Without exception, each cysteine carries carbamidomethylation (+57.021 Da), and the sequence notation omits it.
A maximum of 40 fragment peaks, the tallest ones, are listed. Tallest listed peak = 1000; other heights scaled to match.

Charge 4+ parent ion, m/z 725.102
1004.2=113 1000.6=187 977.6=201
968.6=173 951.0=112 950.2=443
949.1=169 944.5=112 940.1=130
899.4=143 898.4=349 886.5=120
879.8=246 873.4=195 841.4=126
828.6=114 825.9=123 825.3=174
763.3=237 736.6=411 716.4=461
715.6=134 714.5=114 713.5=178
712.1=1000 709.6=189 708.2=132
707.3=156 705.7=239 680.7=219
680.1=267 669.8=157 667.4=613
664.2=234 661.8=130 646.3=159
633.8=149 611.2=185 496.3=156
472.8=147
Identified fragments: 472.8 is b10^2, 496.3 is y4, 611.2 is y5, 667.4 is b21^3, 680.1 is b15^2, 736.6 is b16^2, 828.6 is b18^2, 841.4 is y7, 873.4 is b9, 898.4 is y8, 899.4 is y8+i, 944.5 is b10, 949.1 is y18^2, 950.2 is b20^2, 977.6 is y19^2, 1000.6 is b21^2
Plausible peptides:
1) ASGNHLPPVAGGGDKLPSDQTGETDAYSR (99%)
Modifications: none | Formula: C121H189N37O46 | Share of listed intensity explained: 43% | Backbone bonds with an ion: 11 of 28 | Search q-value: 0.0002 | Protein: Probable transport accessory protein MmpS3 (mmpS3, P9WJT1) | Position in protein: 27-55

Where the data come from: The sample originates from Mycobacterium tuberculosis variant bovis BCG. Sample details: strain: BCG; material: membrane vesicles; extract: SDS-PAGE in-gel tryptic digest. Protein digestion was performed with trypsin. Instrument for these spectra: LTQ Orbitrap Velos Pro. The fragment scans are low resolution (about ±0.5 m/z).